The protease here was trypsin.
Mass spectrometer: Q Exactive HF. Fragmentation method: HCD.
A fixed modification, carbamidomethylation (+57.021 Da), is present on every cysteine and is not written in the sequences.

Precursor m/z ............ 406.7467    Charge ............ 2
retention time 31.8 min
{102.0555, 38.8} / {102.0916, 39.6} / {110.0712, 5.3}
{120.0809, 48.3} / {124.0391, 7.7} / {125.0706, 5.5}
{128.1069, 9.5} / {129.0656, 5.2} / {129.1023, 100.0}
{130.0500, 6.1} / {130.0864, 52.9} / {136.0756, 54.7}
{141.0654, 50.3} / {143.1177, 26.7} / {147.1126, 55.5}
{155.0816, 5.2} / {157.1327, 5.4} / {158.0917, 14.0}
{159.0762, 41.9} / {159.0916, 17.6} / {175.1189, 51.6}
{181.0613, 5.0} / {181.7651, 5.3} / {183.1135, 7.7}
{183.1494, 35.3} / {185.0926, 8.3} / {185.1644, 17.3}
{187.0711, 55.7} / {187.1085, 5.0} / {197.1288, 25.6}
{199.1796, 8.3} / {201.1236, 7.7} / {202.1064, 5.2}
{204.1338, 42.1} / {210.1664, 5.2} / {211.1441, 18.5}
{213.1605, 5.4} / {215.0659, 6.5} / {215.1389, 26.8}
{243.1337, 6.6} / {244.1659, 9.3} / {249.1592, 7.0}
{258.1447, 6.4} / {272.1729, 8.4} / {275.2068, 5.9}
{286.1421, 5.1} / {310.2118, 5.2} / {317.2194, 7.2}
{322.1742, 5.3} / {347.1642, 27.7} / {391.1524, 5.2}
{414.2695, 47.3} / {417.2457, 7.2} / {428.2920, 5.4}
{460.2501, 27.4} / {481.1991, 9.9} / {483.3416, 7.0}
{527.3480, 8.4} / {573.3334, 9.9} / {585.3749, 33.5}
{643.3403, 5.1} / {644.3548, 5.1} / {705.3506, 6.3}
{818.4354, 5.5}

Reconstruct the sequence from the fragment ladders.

From precursor m/z 406.7467 and charge 2+, the neutral mass comes to 811.479 Da.

y-ion ladder, read starting at the C-terminus, from H2O plus a proton (19.018):
y1 147.1126: +128.0948 = K
y2 204.1338: +57.0212 = G
y3 317.2194: +113.0856 = L/I
y4 414.2695: +97.0501 = P
y5 527.3480: +113.0785 = L/I
Subtract the last y ion from the whole peptide (MH+): 285.14 = a gap that could be E + R, or V + W

b ladder (N-terminus first), start = proton (1.007):
b? 187.0711: +186.0638 = a gap that could be W, or A + D, or E + G
b? 286.1421: +99.0710 = V

Sequence with mass gaps: {186.0638}VLPLGK. Mass does not tell L from I, so L stands for either.

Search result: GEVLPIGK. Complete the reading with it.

Gap 186.0638 -> GE (186.064)
The whole peptide comes to 811.480 Da, against 811.479 measured.

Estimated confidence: high, 99%
Explained peaks:
147.11: y1+
204.13: y2+
317.22: y3+
414.27: y4+
527.35: y5+
187.07: b2+
286.14: b3+
129.10: y1-H2O+
130.09: y1-NH3+
187.11: y2-NH3+
159.08: a2+
258.14: a3+
310.21: VLP internal
102.06: imm E